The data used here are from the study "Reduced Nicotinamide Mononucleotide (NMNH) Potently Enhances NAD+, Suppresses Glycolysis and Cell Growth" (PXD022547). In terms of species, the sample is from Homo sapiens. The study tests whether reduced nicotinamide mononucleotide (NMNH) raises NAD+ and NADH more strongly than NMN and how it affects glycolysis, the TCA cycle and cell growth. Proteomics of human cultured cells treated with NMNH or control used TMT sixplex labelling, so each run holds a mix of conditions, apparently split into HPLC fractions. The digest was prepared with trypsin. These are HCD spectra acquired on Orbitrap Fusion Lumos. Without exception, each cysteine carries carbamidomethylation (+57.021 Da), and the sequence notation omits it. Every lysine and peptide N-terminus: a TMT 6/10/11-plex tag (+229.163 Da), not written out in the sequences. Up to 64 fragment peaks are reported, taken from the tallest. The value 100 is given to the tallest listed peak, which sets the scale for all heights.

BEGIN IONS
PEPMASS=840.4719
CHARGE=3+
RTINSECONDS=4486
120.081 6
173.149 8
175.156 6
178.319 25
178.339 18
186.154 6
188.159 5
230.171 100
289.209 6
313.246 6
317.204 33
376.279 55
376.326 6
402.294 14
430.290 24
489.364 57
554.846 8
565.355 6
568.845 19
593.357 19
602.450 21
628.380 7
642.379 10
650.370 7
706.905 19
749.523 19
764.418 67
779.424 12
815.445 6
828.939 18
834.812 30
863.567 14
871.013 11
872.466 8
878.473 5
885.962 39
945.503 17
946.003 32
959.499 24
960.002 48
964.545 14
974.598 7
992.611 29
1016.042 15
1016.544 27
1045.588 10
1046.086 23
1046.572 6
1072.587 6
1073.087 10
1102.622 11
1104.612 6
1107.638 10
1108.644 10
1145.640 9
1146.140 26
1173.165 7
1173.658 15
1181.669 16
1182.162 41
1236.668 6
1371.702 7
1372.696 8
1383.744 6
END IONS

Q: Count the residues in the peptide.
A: Peptide length = 15 residues.

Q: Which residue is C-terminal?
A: Lysine, written K.

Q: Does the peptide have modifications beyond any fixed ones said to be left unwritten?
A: No, none.

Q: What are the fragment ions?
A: {"imm. F": 120.081, "tag ion": 230.171, "a1": 289.209, "b1": 317.204, "y1": 376.279, "a2": 402.294, "b2": 430.290, "y2": 489.364, "a3": 565.355, "b6²⁺": 568.845, "b3": 593.357, "y3": 602.450, "b7²⁺": 642.379, "b4": 650.370, "b8²⁺": 706.905, "y4": 749.523, "b9²⁺": 764.418, "b5": 779.424, "b10²⁺": 828.939, "parent-NH3³⁺": 834.812, "y5": 863.567, "y10²⁺": 871.013, "b11²⁺": 885.962, "b12²⁺": 959.499, "b12²⁺ isotope": 960.002, "y6-H2O": 974.598, "y6": 992.611, "b13²⁺": 1016.042, "b13²⁺ isotope": 1016.544, "y13²⁺": 1045.588, "y13²⁺ isotope": 1046.086, "b14²⁺": 1072.587, "b14²⁺ isotope": 1073.087, "y7": 1107.638, "y7 isotope": 1108.644, "y8": 1236.668, "y9": 1383.744}

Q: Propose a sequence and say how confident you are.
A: SIYGEKFEDENFILK (prob. 0.99)